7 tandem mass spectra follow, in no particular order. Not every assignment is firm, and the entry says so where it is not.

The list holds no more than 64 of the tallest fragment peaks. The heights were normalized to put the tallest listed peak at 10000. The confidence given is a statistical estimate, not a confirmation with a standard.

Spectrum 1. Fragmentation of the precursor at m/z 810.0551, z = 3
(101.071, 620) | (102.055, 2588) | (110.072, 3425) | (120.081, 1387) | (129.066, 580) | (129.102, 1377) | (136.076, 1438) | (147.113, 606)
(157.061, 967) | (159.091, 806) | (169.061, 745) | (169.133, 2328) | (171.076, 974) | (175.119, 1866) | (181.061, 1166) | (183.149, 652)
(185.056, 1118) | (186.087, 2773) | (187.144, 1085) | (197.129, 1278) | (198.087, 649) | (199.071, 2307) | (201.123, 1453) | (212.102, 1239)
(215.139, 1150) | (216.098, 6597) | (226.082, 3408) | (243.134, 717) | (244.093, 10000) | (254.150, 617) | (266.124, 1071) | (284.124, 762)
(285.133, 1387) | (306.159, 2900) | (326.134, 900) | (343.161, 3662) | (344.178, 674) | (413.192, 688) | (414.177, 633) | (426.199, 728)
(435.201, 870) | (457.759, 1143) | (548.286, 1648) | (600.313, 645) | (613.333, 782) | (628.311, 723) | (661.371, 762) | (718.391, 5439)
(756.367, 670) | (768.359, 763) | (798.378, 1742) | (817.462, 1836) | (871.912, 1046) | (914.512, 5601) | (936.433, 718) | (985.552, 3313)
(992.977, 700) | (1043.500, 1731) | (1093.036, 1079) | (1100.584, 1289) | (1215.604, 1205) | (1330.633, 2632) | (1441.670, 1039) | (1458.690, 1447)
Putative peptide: NEVTLEFHQN(deam)DDAPVGLLEMR
Match probability: 0.98
Could also be: n/a
Peak labels: immonium Q = 101.071, immonium E = 102.055, immonium H = 110.072, immonium F = 120.081, internal-PV-CO = 169.133, y_1 = 175.119, internal-TL-CO = 187.144, internal-PV = 197.129, internal-VT = 201.123, internal-TL = 215.139, a_2 = 216.098, b_2-H2O = 226.082, internal-LE = 243.134, b_2 = 244.093, internal-PVG = 254.150, internal-HQ = 266.124, internal-DAP = 284.124, internal-FH = 285.133, y_2 = 306.159, b_3-NH3 = 326.134, b_3 = 343.161, internal-FHQ = 413.192, internal-EFH = 414.177, b_4-H2O = 426.199, y_3 = 435.201, y_8 2+ = 457.759, y_4 = 548.286, y_5 = 661.371, y_6 = 718.391, y_14 2+ = 798.378, y_7 = 817.462, y_15 2+ = 871.912, y_8 = 914.512, y_16 2+ = 936.433, y_9 = 985.552, y_17 2+ = 992.977, y_18 2+ = 1043.500, y_19 2+ = 1093.036, y_10 = 1100.584, y_11 = 1215.604, y_12 = 1330.633, y_13-NH3 = 1441.670, y_13 = 1458.690

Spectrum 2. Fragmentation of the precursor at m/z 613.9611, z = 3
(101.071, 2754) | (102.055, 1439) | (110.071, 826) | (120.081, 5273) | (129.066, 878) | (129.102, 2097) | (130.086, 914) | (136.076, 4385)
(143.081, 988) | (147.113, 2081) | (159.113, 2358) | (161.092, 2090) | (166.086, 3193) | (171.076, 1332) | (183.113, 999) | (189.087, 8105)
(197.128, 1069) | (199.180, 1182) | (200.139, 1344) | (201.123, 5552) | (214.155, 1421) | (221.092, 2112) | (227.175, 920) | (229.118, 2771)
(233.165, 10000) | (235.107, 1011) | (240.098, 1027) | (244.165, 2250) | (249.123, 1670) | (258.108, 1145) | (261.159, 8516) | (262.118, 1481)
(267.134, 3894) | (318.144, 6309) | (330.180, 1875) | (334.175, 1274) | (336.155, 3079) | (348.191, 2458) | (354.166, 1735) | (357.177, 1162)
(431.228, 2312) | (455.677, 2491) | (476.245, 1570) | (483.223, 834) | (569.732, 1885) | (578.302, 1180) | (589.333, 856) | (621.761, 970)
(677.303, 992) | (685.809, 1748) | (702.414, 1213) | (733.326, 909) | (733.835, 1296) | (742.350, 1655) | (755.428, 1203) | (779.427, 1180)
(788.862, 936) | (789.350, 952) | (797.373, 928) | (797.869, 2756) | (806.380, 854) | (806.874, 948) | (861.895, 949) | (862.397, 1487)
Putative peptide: VEQISAEDIDLINSQK plus a calcium ion in place of two protons (+37.947 Da), site not determined
Match probability: 0.40
Could also be: something else, probability 0.60
Peak labels: immonium Q = 101.071, immonium E = 102.055, y_1-H2O = 129.102, y_1-NH3 = 130.086, y_1 = 147.113, a_2 = 201.123, b_2 = 229.118, b_3 = 357.177, y_4 = 476.245, y_5 = 589.333, y_12 2+ = 685.809, y_6 = 702.414, y_13-NH3 2+ = 733.835, y_13 2+ = 742.350, y_14-H2O 2+ = 797.373, y_14-NH3 2+ = 797.869, y_14 2+ = 806.380, y_15-H2O 2+ = 861.895, y_15-H2O 2+ M+1 = 862.397

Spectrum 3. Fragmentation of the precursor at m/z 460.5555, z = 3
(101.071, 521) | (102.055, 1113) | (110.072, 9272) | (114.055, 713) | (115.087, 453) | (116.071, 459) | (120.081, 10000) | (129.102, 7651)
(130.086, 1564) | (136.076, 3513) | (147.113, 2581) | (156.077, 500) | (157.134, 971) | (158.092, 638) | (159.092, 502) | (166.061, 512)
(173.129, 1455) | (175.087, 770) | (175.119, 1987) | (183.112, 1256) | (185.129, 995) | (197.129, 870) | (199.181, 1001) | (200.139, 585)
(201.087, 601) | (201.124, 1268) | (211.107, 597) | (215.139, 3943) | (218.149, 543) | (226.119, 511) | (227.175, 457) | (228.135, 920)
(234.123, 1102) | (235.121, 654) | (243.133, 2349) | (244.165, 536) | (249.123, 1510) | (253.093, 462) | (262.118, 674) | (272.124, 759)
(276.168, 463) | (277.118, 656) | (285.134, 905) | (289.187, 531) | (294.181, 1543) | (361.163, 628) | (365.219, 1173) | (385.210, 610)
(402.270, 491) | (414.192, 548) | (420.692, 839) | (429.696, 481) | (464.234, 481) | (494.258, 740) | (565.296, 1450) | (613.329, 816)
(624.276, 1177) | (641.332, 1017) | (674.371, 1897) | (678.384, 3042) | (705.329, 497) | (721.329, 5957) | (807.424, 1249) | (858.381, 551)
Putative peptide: INFFHPGATM(diox)GR
Match probability: 0.35
Could also be: something else, probability 0.65
Peak labels: immonium H = 110.072, immonium F = 120.081, y_1-NH3 = 158.092, y_1 = 175.119, a_2 = 200.139, b_2-NH3 = 211.107, internal-PGA = 226.119, b_2 = 228.135, y_7 2+ = 361.163, y_8-H2O 2+ = 420.692, y_8 2+ = 429.696, y_6 = 624.276, y_7 = 721.329, y_8 = 858.381

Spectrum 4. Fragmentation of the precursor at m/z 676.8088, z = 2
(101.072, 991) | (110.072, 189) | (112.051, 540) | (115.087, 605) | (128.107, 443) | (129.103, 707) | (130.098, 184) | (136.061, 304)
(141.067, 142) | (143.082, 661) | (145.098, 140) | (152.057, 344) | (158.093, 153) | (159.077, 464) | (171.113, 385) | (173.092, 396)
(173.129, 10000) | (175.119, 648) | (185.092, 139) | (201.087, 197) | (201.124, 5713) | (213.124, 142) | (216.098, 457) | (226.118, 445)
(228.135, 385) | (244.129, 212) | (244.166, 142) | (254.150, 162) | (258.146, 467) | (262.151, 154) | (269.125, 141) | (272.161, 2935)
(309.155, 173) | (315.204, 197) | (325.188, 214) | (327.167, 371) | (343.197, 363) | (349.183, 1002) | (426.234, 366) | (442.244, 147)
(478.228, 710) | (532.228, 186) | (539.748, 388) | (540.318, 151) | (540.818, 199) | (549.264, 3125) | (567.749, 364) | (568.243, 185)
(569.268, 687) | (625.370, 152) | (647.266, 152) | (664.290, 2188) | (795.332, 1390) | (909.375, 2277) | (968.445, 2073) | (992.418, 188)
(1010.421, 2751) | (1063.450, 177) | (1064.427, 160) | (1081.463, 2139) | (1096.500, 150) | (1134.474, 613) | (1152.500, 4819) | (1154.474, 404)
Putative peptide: TVAATNMN(deam)AESSR
Match probability: 0.99
Could also be: n/a
Peak labels: internal-AA-CO = 115.087, internal-AA = 143.082, internal-AT-CO = 145.098, y_1-NH3 = 158.093, internal-VA = 171.113, internal-AT = 173.092, a_2 = 173.129, y_1 = 175.119, internal-AE = 201.087, b_2 = 201.124, internal-TN = 216.098, internal-AAT-H2O = 226.118, internal-AAT = 244.129, a_3 = 244.166, b_3-H2O = 254.150, y_2 = 262.151, b_3 = 272.161, a_4 = 315.204, b_4-H2O = 325.188, b_4 = 343.197, y_3 = 349.183, b_5-H2O = 426.234, y_4 = 478.228, y_5 = 549.264, y_11-H2O 2+ = 567.749, y_11-NH3 2+ = 568.243, y_6-NH3 = 647.266, y_6 = 664.290, y_7 = 795.332, y_8 = 909.375, y_9-H2O = 992.418, y_9 = 1010.421, y_10-H2O = 1063.450, y_10-NH3 = 1064.427, y_10 = 1081.463, y_11 = 1152.500

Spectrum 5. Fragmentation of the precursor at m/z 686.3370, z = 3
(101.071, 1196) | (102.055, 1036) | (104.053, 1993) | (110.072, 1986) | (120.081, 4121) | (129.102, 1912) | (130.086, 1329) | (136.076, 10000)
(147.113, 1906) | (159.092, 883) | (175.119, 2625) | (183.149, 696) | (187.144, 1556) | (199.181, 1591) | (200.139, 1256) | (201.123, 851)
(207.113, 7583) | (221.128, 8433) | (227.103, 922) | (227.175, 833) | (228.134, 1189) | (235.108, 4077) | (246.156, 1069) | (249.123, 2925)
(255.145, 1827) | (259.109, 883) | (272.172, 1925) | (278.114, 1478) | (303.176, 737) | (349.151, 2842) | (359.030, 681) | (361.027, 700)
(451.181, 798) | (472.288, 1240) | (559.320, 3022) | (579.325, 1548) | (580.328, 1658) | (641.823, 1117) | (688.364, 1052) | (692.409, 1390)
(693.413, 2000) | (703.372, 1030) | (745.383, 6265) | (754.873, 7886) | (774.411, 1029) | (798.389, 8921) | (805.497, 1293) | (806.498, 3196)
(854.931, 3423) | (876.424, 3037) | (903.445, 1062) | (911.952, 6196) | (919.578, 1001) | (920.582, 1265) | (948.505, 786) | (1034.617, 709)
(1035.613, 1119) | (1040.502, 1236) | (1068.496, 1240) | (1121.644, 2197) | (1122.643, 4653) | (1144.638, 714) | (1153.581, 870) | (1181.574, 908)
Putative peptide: AYNLSPELSALMGESSLPR with a sodium ion in place of a proton (+21.982 Da) (unlocalised)
Match probability: 0.90
Could also be: n/a
Peak labels: immonium E = 102.055, immonium M = 104.053, immonium Y = 136.076, y_1 = 175.119, internal-LS = 201.123, a_2 = 207.113, y_4-NH3 2+ = 228.134, b_2 = 235.108, y_2-NH3 = 255.145, y_2 = 272.172, internal-YN = 278.114, b_3 = 349.151, y_4 = 472.288, y_5 = 559.320, y_6 = 688.364, y_7 = 745.383, y_14 2+ = 754.873, y_15 2+ = 798.389, y_16 2+ = 854.931, y_8 = 876.424, y_17-NH3 2+ = 903.445, y_17 2+ = 911.952, a_10 = 1040.502, b_10 = 1068.496, a_11 = 1153.581, b_11 = 1181.574

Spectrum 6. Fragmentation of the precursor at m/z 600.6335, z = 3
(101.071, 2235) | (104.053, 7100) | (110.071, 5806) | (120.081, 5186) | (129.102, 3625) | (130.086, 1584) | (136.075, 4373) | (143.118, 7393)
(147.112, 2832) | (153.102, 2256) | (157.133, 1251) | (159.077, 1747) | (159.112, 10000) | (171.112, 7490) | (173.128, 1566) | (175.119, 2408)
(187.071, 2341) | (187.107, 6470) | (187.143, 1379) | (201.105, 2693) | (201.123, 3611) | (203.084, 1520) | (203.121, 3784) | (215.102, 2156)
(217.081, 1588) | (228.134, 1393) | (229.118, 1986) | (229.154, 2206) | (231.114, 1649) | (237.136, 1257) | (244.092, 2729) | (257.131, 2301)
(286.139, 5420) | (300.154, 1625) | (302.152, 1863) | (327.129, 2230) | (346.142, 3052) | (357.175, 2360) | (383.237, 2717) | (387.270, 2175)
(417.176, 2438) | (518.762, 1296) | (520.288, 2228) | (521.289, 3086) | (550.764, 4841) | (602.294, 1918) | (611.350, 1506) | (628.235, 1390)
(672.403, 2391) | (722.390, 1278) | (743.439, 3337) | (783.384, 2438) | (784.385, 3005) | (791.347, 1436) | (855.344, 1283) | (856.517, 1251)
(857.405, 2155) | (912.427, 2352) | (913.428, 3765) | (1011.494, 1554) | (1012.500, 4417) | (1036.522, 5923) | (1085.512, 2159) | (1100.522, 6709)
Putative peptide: VAM(ox)VNAIPMN(deam)MLDHVK
Match probability: 0.75
Could also be: something else, probability 0.25
Peak labels: immonium M = 104.053, immonium H = 110.071, y_1-H2O = 129.102, y_1-NH3 = 130.086, a_2 = 143.118, y_1 = 147.112, b_2-H2O = 153.102, b_2 = 171.112, y_2-NH3 = 229.154, y_3 = 383.237, b_6 = 602.294, y_5 = 611.350, y_9 = 1085.512

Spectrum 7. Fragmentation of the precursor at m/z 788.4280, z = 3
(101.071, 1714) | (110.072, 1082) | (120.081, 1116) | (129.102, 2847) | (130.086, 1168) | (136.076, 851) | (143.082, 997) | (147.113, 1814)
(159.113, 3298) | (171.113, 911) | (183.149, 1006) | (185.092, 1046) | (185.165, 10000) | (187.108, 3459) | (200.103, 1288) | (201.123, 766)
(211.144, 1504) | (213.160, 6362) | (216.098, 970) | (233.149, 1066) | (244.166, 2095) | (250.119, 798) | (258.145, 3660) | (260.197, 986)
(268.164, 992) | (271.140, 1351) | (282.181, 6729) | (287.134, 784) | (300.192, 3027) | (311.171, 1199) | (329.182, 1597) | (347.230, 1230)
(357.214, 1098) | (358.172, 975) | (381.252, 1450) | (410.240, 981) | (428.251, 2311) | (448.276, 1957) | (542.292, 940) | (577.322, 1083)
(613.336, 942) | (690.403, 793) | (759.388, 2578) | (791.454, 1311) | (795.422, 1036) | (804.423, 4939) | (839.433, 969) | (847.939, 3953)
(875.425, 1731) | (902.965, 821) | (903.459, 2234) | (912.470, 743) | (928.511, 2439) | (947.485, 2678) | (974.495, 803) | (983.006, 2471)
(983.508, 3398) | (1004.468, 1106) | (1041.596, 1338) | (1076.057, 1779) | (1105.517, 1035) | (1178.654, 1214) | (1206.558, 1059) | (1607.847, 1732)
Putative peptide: IVSVAAQSPSSSAHLHTLETSLK
Match probability: 0.75
Could also be: something else, probability 0.25
Peak labels: immonium Q = 101.071, immonium H = 110.072, y_1-H2O = 129.102, y_1-NH3 = 130.086, internal-AA = 143.082, y_1 = 147.113, internal-VS-CO = 159.113, internal-VA = 171.113, internal-SP = 185.092, a_2 = 185.165, internal-VS = 187.108, internal-AQ = 200.103, internal-SL = 201.123, b_2 = 213.160, internal-QS = 216.098, internal-SVA = 258.145, y_2 = 260.197, internal-AAQ = 271.140, b_3-H2O = 282.181, internal-AQS = 287.134, b_3 = 300.192, internal-SVAA = 329.182, y_3 = 347.230, internal-VSVA = 357.214, internal-AAQS = 358.172, b_4-H2O = 381.252, y_4 = 448.276, y_5 = 577.322, y_6 = 690.403, y_7 = 791.454, y_15-H2O 2+ = 795.422, y_15 2+ = 804.423, y_16-NH3 2+ = 839.433, y_16 2+ = 847.939, y_17-H2O 2+ = 902.965, y_17-NH3 2+ = 903.459, y_8 = 928.511, y_18 2+ = 947.485, y_19-NH3 2+ = 974.495, y_19 2+ = 983.006, y_19 2+ M+1 = 983.508, y_9 = 1041.596, y_21 2+ = 1076.057, y_10 = 1178.654, y_15 = 1607.847

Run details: The analysed material came from Drosophila melanogaster. For digestion, trypsin was used. Spectra were acquired by HCD fragmentation; the instrument was Q Exactive.